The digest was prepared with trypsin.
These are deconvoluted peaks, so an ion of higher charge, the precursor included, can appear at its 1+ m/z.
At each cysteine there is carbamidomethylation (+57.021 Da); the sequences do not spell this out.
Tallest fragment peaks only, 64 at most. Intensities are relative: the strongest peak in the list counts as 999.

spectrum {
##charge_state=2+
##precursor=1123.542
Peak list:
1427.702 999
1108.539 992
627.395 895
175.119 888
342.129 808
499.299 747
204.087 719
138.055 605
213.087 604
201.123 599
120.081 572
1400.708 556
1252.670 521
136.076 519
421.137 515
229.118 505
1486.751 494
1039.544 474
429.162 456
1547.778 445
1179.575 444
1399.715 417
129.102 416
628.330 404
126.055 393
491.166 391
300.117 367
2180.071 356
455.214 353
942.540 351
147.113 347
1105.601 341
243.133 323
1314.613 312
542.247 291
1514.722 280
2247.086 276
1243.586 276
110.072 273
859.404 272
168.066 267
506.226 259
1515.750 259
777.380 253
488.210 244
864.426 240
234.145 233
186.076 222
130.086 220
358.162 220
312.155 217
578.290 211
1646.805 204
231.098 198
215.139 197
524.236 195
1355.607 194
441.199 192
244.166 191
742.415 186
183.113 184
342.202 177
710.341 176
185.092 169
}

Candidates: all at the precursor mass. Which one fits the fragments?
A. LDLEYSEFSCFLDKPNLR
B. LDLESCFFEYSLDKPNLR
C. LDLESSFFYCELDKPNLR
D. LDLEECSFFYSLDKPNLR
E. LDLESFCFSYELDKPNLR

D, namely LDLEECSFFYSLDKPNLR. Matched b and y ions: 6 for A, 8 for B, 6 for C, 11 for D and 6 for E.

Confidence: near certain
Explained peaks:
- 175.119: y1
- 499.299: y4
- 627.395: y5
- 742.415: y6
- 942.540: y8
- 1105.601: y9
- 1252.670: y10
- 1486.751: y12
- 1646.805: y13
- 229.118: b2
- 342.202: b3
- 201.123: a2
- 358.162: internal-DLE
- 120.081: imm. F
- 136.076: imm. Y